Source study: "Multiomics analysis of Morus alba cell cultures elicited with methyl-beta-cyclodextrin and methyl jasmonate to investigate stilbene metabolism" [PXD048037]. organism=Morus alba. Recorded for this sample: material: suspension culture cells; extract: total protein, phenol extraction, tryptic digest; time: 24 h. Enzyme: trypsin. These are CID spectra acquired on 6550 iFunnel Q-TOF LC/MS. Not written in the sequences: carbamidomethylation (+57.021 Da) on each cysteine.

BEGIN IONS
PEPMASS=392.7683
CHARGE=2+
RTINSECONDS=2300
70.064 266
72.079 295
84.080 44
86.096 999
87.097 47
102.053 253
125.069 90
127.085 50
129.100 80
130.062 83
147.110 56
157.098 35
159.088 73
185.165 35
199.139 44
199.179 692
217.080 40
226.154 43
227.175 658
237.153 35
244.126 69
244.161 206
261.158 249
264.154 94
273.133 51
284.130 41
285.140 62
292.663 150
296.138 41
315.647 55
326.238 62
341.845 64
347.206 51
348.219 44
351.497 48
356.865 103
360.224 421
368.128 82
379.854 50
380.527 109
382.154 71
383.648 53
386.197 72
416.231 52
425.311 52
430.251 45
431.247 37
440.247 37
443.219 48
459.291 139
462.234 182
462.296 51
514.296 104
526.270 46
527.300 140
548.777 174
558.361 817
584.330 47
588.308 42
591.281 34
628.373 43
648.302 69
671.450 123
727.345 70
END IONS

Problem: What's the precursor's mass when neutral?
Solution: Using (m/z − 1.00728) × 2, the mass is 783.522 Da.

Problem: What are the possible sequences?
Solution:
#1 LLVVVNK 99%

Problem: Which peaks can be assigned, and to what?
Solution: 86.096 [Imm-L/I]; 558.361 [y5]; 199.179 [a2]; 227.175 [b2]; 360.224 [y3]; 72.079 [Imm-V]; 261.158 [y2]; 459.291 [y4]; 671.450 [y6]; 244.126 [y2-NH3]; 326.238 [b3]; 147.110 [y1]; 425.311 [b4]; 84.080 [Imm-K-NH3]

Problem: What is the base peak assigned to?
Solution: m/z 86.096, ion Imm-L/I, the immonium ion of leucine or isoleucine.